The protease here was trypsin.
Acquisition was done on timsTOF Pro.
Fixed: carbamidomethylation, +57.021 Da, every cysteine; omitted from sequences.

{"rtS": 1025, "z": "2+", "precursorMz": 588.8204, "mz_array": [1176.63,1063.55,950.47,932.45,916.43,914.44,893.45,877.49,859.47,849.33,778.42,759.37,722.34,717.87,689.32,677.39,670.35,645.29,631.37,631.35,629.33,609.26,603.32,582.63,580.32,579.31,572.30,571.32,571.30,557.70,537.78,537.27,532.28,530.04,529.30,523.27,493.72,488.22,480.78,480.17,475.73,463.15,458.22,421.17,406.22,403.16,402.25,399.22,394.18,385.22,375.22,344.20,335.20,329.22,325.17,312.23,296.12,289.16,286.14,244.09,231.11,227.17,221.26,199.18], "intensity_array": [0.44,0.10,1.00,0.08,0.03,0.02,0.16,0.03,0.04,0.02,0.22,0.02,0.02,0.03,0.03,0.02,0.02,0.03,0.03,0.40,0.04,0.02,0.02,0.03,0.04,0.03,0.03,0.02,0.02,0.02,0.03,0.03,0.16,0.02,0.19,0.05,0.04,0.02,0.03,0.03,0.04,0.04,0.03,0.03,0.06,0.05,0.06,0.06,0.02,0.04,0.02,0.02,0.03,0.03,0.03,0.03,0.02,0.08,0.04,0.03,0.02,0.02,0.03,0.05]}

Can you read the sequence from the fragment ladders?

Precursor m/z 588.8204, charge 2+, neutral mass 1175.626 Da.

y ladder from the C-terminus, baseline water + proton = 19.018:
y2 289.16: +270.14 = a gap consistent with N + R
y3 402.25: +113.09 = L/I
y5 631.35: +229.10 = a gap consistent with Q + T
y6 778.42: +147.07 = F
y7 893.45: +115.03 = D
y8 950.47: +57.02 = G
y9 1063.55: +113.08 = L/I
Final y -> MH+: 113.08 = L/I

Stepping through the b ions from the N-terminus, beginning from a proton (1.007):
b2 227.17: +226.16 = perhaps L/I + L/I
b4 399.22: +172.05 = a gap consistent with D + G

What the steps support is LLGDF(229.10 Da)L(270.14 Da); they leave the rest open. Any L could be I.

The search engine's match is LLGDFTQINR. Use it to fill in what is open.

Gap 229.10 -> TQ (229.106)
Gap 270.14 -> NR (270.144)
Peptide mass: 1175.630 Da (calculated).

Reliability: 99%
Peak annotations: 289.16: y2 | 402.25: y3 | 631.35: y5 | 778.42: y6 | 893.45: y7 | 950.47: y8 | 475.73: y8 2+ | 1063.55: y9 | 532.28: y9 2+ | 227.17: b2 | 399.22: b4 | 385.22: y3-NH3 | 932.45: y8-H2O | 523.27: y9-H2O 2+ | 629.33: b6-H2O | 199.18: a2 | 580.32: parent-NH3 2+ | 1176.63: parent | 286.14: internal-LGD | 421.17: internal-GDFT